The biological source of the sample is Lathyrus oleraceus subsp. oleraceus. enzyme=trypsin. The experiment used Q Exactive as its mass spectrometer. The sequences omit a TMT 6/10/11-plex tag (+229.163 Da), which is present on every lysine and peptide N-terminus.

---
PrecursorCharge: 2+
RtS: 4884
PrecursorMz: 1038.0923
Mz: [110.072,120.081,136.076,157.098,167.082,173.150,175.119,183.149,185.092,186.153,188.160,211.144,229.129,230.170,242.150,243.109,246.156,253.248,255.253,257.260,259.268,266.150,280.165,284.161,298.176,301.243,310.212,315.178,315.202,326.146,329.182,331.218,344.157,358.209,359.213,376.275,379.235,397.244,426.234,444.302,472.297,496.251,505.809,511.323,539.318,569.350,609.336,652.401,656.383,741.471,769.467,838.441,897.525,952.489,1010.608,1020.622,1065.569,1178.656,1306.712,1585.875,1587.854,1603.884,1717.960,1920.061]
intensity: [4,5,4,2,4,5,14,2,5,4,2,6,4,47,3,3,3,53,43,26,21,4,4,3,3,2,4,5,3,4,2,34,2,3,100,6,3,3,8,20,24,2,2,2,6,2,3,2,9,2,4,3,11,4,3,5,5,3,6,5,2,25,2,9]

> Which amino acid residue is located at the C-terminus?
R, that is, arginine.

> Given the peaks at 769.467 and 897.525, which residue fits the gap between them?
The separation is 128.058, consistent with glutamine (Q) at residue mass 128.059.

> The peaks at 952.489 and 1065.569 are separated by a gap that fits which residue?
The observed gap, 113.080, agrees with the residue mass of leucine or isoleucine (L/I), 113.084.

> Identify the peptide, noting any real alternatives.
EIPSLQLINQTLSYAR, 0.99

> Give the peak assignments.
mz,ion
359.213,b1
230.170,cleaved tag
331.218,a1
1603.884,y14
472.297,b2
444.302,a2
175.119,y1
897.525,b6
656.383,b4
426.234,int(PSLQ)
211.144,int(IP)
539.318,int(PSLQL)
1306.712,y11
1065.569,y9
185.092,int(PS)
1585.875,y14-18
952.489,y8
769.467,b5
229.129,y2-17
280.165,int(IPS-18)
136.076,imm(Y)
167.082,int(PS-18)
326.146,int(NQT-18)
243.109,int(NQ)
242.150,int(LQ)
1010.608,b7
838.441,y7
609.336,y5
298.176,int(IPS)
1178.656,y10
246.156,y2
496.251,y4
652.401,int(PSLQLI)
183.149,int(IP-28)
569.350,b3
157.098,int(PS-28)
741.471,a5
344.157,int(NQT)
329.182,int(SLQ)

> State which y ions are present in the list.
y1, y2, y4, y5, y7, y8, y9, y10, y11 and y14.

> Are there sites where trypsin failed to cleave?
No missed sites.

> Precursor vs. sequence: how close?
Calculated m/z 1038.0885 implies an error of +3.6 ppm.